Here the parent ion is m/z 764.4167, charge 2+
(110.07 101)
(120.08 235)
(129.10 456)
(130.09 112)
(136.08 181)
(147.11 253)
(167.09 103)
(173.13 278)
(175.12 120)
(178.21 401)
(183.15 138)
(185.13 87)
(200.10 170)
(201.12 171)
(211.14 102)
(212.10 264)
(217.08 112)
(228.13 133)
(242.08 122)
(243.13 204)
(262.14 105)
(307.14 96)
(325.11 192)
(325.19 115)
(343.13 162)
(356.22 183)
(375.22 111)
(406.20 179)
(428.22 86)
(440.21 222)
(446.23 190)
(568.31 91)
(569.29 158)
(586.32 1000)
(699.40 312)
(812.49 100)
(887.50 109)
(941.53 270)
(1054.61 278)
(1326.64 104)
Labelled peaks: [(147.11, "y(1)"), (262.14, "y(2)"), (375.22, "y(3)"), (586.32, "y(5)"), (699.40, "y(6)"), (812.49, "y(7)"), (941.53, "y(8)"), (1054.61, "y(9)"), (217.08, "b(2)"), (129.10, "y(1)-H2O"), (130.09, "y(1)-NH3"), (568.31, "y(5)-H2O"), (343.13, "b(4)-H2O"), (569.29, "b(6)-H2O"), (325.19, "internal-LPN"), (356.22, "internal-ILE"), (440.21, "internal-PNLD")]
Top candidate: TN[+0.9840]GSILEILPNLDK (high)
Monoisotopic mass: 1526.8192 Da | Explained intensity: 52% | Observed mass: 1526.819 Da

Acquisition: This one is from Borreliella burgdorferi. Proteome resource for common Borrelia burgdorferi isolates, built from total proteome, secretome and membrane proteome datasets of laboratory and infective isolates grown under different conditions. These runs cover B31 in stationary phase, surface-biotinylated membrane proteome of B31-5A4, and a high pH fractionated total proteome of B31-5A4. Experimental condition: run type: fraction series; strain: B31-5A4; extract: total proteome, high pH reversed-phase fractionation; fraction: fraction 2.